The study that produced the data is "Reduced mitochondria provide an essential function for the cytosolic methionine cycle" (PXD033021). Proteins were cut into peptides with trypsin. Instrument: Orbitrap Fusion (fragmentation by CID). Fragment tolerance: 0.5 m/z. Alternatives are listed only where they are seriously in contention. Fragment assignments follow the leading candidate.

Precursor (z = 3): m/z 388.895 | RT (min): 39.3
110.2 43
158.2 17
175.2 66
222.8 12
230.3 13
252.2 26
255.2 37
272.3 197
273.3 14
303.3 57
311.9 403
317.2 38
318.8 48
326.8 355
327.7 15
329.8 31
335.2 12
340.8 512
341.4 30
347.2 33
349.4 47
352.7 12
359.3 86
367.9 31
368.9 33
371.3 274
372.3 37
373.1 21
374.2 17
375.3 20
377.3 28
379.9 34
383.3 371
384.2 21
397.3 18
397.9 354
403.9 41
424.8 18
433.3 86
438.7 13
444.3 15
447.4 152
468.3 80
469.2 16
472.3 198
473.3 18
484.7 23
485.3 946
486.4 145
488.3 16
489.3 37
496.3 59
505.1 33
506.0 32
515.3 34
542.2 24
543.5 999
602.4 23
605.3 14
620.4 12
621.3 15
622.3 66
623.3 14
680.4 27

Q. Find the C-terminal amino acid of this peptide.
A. Arginine, i.e. R.

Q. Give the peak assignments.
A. y1 (175.2) | y2 (272.3) | y3 (371.3) | y4 (485.3) | y5 (622.3) | y5²⁺ (311.9) | y6²⁺ (347.2) | y7²⁺ (403.9) | b1 (359.3) | b2 (472.3) | b3 (543.5) | b4 (680.4) | b4²⁺ (340.8) | b5²⁺ (397.9) | b6²⁺ (447.4) | y2-NH3 (255.2) | a3 (515.3) | p-H2O³⁺ (383.3) | imm H (110.2) | y3+i (372.3) | b2+i (473.3) | y4+i (486.4) | y5+i (623.3)

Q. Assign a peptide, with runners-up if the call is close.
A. (+229.16)-EIAHNVPR
Assignment confidence: 99%
Alternatives: none found

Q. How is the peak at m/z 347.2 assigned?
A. Identity of m/z 347.2: y6²⁺ - the last 6 residues (AHNVPR), charge 2+.